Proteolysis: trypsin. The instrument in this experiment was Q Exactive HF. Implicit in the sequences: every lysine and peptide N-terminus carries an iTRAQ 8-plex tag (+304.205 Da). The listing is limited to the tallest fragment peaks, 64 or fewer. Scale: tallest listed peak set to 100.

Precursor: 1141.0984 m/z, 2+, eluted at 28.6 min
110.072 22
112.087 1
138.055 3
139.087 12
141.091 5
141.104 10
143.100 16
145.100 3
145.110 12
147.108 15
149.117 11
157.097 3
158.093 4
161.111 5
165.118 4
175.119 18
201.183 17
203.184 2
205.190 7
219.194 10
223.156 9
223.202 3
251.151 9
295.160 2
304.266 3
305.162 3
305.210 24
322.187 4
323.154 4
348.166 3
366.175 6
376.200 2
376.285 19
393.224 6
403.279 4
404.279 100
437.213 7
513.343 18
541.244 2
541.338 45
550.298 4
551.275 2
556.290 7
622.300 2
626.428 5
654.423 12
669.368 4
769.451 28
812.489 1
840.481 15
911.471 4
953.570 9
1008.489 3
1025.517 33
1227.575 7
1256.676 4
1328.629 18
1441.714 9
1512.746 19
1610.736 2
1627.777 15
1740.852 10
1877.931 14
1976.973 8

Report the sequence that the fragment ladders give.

A neutral mass of 2280.182 Da follows from the precursor at m/z 1141.0984 with charge 2+.

y series, C-terminal residue first, counted from water plus a proton (19.018):
y1 175.119: +156.101 = R
y2 322.187: +147.068 = F
y3 393.224: +71.037 = A
y4 556.290: +163.066 = Y
y5 669.368: +113.078 = L/I
y ion 911.471: +242.103 = a gap (could be N + Q, in either order)
y ion 1025.517: +114.046 = N
y ion 1227.575: +202.058 = a gap (could be A + M, or C + V, or D + S, in either order)
y ion 1328.629: +101.054 = T
y ion 1441.714: +113.085 = L/I
y ion 1512.746: +71.032 = A
y ion 1627.777: +115.031 = D
y ion 1740.852: +113.075 = L/I
What remains between the final y ion and the whole peptide (MH+)? 540.34 = a gap (could be H + V, after taking off the terminal +304.21, in either order)

Here is the b series, read from the N-terminus and starting from a proton (1.007):
b1 404.279: +403.272 = V with the terminal +304.21
b2 541.338: +137.059 = H
b3 654.423: +113.085 = L/I
b4 769.451: +115.028 = D
b5 840.481: +71.030 = A
b6 953.570: +113.089 = L/I
b ion 1256.676: +303.106 = an unread stretch

Partial sequence: VHLDALT[gap 202.058]N[gap 242.103]LYAFR. Each L may be isoleucine.

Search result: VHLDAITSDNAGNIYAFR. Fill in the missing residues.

202.058: SD, 202.059 by calculation
242.103: AGN, 242.102 by calculation
Total: 2280.181 Da calculated, 2280.182 Da from the precursor.

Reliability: very strong
Marked peaks:
110.072: Imm-H
112.087: Imm-R-NH3
158.093: y1-NH3
175.119: y1
223.156: internal HL-CO
251.151: internal HL
305.162: y2-NH3
305.210: whole tag
322.187: y2
366.175: internal HLD
376.200: y3-NH3
376.285: a1
393.224: y3
404.279: b1
437.213: internal HLDA
513.343: a2
541.338: b2
556.290: y4
626.428: a3
654.423: b3
669.368: y5
769.451: b4
812.489: a5
840.481: b5
911.471: y8
953.570: b6
1008.489: y9-NH3
1025.517: y9
1227.575: y11
1256.676: b9
1328.629: y12
1441.714: y13
1512.746: y14
1610.736: y15-NH3
1627.777: y15
1740.852: y16
1877.931: y17